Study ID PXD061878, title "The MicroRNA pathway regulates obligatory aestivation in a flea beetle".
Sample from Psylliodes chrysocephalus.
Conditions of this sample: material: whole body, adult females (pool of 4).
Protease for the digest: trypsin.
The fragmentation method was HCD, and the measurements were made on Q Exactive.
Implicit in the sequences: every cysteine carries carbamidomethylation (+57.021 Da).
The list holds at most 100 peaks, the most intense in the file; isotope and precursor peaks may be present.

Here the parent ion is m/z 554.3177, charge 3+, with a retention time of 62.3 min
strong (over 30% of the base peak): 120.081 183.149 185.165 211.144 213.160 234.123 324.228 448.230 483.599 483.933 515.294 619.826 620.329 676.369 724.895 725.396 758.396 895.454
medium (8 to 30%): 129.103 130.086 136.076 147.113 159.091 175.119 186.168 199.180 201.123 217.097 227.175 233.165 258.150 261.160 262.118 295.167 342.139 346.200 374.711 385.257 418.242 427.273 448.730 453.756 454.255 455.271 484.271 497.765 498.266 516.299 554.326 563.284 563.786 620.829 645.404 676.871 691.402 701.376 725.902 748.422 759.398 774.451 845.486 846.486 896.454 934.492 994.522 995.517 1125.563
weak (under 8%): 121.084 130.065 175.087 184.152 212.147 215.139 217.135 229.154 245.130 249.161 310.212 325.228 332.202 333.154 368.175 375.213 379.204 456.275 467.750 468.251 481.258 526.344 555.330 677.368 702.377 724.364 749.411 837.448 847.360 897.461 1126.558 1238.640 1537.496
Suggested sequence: VLPLLMVHGWPGSVR
Confidence: 0.99
PTMs: none | Precursor mass error: +1.8 ppm | Share of listed intensity explained: 73% | Cleavages seen: 11 of 14 | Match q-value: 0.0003 | Source protein: Epoxide hydrolase (PSYICH_LOCUS5560, A0A9P0GB51) | Precursor neutral mass: 1659.931 Da | Order taken from the database: V1-L2, G12-V14
Explained peaks: y1 at 175.12 | y4 at 418.24 | y5 at 515.29 | y5(2+) at 258.15 | y6 at 701.38 | y7 at 758.40 | y8 at 895.45 | y8(2+) at 448.23 | y9 at 994.52 | y9(2+) at 497.77 | y10 at 1125.56 | y10(2+) at 563.28 | y11 at 1238.64 | y11(2+) at 619.83 | y12(2+) at 676.37 | y13(2+) at 724.90 | y13(3+) at 483.60 | b2 at 213.16 | b3 at 310.21 | y5-NH3 at 498.27 | a2 at 185.17 | LP-CO internal at 183.15 | LL-CO internal at 199.18 | LP internal at 211.14 | LM-CO internal at 217.14 | LL internal at 227.18 | LM internal at 245.13 | LPL internal at 324.23 | MVH internal at 368.18 | PLLM internal at 455.27 | LMVH internal at 481.26 | imm. W at 159.09 | LP-CO internal isotope at 184.15 | a2 isotope at 186.17 | LP internal isotope at 212.15 | LPL internal isotope at 325.23 | y8(2+) isotope at 448.73 | PLLM internal isotope at 456.28 | y13(3+) isotope at 483.93 | y13(3+) 2nd isotope at 484.27 | y5 isotope at 516.30 | y10(2+) isotope at 563.79 | y11(2+) isotope at 620.33 | y11(2+) 2nd isotope at 620.83 | y12(2+) isotope at 676.87 | y12(2+) 2nd isotope at 677.37 | y6 isotope at 702.38 | y13(2+) isotope at 725.40 | y13(2+) 2nd isotope at 725.90 | y7 isotope at 759.40 | y8 isotope at 896.45 | y8 2nd isotope at 897.46 | y9 isotope at 995.52 | y10 isotope at 1126.56